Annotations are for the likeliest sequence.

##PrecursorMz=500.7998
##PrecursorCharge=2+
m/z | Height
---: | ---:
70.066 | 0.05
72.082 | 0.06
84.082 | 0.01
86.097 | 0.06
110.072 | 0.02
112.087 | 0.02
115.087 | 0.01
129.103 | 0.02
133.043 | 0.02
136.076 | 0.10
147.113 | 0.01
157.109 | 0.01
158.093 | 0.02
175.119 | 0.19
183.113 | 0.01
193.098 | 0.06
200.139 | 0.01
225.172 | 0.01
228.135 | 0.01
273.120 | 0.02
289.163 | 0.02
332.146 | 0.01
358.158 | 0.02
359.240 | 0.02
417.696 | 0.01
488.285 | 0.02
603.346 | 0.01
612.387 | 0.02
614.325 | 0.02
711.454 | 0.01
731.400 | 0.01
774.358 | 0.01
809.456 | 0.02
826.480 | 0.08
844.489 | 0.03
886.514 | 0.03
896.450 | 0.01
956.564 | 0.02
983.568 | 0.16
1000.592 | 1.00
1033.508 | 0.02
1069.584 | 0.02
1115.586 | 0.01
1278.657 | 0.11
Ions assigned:
175.119  y1
603.346  y5
731.400  y6
844.489  y7
612.387  b5
711.454  b6
826.480  b7
157.109  y1-H2O
158.093  y1-NH3
273.120  y2-NH3
809.456  b7-NH3
1000.592  parent
72.082  imm. V
86.097  imm. L/I
112.087  imm. R-NH3
Proposed peptide: RLQTIVDR
Posterior probability: 99%
Error: +2.5 ppm | Explained intensity: 65% | Bonds covered: 6 of 7 | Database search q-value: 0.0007 | Protein match: RNB domain-containing protein (SMACR_07544, A0A8S8ZWR5) | Location: 972-979 | Protein's organism: Sordaria macrospora | Measured neutral mass: 999.585 Da | Order not shown by the fragments: T4-I5

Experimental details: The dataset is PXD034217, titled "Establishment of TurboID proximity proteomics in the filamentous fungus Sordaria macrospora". Sample origin: Sordaria macrospora. Sample conditions: material: mycelium; medium: Sordaria Westergaard's medium with 50 nM biotin and 40 mg/L arginine; time: 4 days growth; treatment: biotin boost 10 µM, 30 min; extract: biotin affinity purification (Strep-Tactin). Proteins were proteolysed with trypsin. Instrument | Q Exactive HF. Fragment peaks have been charge-reduced to 1+ wherever their charge could be determined.